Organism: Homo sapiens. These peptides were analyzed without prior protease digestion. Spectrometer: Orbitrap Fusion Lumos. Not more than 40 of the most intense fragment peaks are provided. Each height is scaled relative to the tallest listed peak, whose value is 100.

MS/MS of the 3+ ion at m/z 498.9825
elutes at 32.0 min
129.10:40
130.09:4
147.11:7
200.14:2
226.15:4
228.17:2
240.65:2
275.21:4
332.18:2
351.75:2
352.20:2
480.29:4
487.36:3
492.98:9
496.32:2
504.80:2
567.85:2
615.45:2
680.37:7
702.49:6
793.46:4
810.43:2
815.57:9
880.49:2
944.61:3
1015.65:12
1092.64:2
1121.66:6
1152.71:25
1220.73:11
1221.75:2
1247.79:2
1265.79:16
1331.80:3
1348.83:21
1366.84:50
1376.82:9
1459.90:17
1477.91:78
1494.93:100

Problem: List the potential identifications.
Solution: KTIHAELSKLVKK
Match confidence: almost certain

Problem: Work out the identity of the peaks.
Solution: 129.10: y1-H2O | 130.09: y1-NH3 | 147.11: y1 | 228.17: internal VK | 240.65: b4(2+) | 275.21: y2 | 332.18: b6-NH3(2+) | 351.75: y6(2+) | 352.20: internal TIH | 480.29: b4 | 487.36: y4 | 492.98: precursor-H2O(3+) | 504.80: b9(2+) | 567.85: y10-H2O(2+) | 615.45: y5 | 680.37: b6 | 702.49: y6 | 793.46: b7 | 815.57: y7 | 880.49: b8 | 944.61: y8 | 1015.65: y9 | 1121.66: b10 | 1152.71: y10 | 1220.73: b11 | 1247.79: y11-H2O | 1265.79: y11 | 1331.80: b12-NH3 | 1348.83: b12 | 1366.84: y12 | 1494.93: precursor

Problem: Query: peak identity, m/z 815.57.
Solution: Peak m/z 815.57 -> y7: the last 7 residues (LSKLVKK), charge 1+.